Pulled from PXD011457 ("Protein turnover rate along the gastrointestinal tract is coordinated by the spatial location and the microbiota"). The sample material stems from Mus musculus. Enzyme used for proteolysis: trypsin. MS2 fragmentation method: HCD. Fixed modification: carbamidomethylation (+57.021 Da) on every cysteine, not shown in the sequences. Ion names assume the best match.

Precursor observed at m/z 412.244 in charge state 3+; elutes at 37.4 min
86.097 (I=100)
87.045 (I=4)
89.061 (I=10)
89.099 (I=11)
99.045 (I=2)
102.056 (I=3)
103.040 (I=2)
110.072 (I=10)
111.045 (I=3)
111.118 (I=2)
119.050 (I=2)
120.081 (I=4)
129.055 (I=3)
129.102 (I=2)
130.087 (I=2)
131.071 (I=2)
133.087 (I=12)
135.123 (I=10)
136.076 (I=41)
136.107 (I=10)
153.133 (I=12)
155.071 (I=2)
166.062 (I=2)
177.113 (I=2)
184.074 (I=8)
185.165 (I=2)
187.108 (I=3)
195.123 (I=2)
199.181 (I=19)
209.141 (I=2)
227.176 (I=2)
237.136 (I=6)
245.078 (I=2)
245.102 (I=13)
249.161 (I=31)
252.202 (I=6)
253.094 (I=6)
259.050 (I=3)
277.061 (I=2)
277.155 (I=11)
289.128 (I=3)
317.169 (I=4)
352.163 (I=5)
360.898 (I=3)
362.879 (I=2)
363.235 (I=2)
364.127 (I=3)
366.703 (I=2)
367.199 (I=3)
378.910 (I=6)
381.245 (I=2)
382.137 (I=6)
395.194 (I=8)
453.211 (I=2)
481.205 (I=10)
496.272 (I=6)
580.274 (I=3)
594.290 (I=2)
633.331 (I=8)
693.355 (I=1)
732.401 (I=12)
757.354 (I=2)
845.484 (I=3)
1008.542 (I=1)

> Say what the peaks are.
153.133 is y(1)+ +K[Label:13C(6)] | 252.202 is y(2)+ +V | 381.245 is y(3)+ +E | 496.272 is y(4)+ +D | 633.331 is y(5)+ +H | 317.169 is y(5)++ | 732.401 is y(6)+ +V | 366.703 is y(6)++ | 845.484 is y(7)+ +I | 1008.542 is y(8)+ +Y | 227.176 is b(2)+ +II | 135.123 is y(1)-H2O+ | 136.107 is y(1)-NH3+ | 363.235 is y(3)-H2O+ | 199.181 is a(2)+ | 209.141 is internal-VH-CO | 237.136 is internal-VH | 245.078 is internal-DE | 249.161 is internal-IY-CO | 253.094 is internal-HD | 277.155 is internal-IY | 352.163 is internal-VHD | 364.127 is internal-HDE-H2O | 382.137 is internal-HDE | 481.205 is internal-VHDE | 86.097 is immonium L/I | 102.056 is immonium E | 110.072 is immonium H | 136.076 is immonium Y

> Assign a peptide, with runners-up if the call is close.
IIYIVHDEVK[Label:13C(6)]
Posterior probability: 99%
Not ruled out: n/a

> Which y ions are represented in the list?
y1, y2, y3, y4, y5, y6, y7 and y8.